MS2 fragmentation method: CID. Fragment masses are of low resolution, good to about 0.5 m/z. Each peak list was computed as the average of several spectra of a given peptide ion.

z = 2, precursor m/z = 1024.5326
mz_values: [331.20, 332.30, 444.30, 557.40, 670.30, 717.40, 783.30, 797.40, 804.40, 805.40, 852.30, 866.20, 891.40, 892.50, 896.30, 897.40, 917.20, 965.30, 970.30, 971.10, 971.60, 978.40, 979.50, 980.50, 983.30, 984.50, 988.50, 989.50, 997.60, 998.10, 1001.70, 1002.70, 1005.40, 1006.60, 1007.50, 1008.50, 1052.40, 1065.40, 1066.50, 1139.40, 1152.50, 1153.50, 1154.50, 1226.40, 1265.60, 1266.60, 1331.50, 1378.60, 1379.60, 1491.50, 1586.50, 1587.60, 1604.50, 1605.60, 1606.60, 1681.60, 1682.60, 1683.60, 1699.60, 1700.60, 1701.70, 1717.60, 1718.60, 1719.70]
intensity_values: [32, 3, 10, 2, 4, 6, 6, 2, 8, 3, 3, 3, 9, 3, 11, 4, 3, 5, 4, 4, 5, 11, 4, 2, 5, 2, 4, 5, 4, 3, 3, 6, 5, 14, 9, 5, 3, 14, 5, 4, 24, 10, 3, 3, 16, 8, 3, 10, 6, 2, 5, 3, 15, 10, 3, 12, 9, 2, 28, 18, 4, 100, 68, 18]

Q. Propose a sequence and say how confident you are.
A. IVDDQVILSSSSSC(cam)LLPSK
Probability: 0.99
Runners-up: none

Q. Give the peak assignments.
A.
  331.20 y3
  444.30 y4
  557.40 y5
  670.30 b6
  717.40 y6
  783.30 b7
  804.40 y7
  805.40 y7 13C
  891.40 y8
  892.50 y8 13C
  896.30 b8
  897.40 b8 13C
  965.30 b9-18
  978.40 y9
  979.50 y9 13C
  983.30 b9
  1052.40 b10-18
  1065.40 y10
  1066.50 y10 13C
  1139.40 b11-18
  1152.50 y11
  1153.50 y11 13C
  1226.40 b12-18
  1265.60 y12
  1266.60 y12 13C
  1331.50 b13
  1378.60 y13
  1379.60 y13 13C
  1491.50 b14
  1604.50 b15
  1699.60 b16-18
  1700.60 b16-18 13C
  1717.60 b16
  1718.60 b16 13C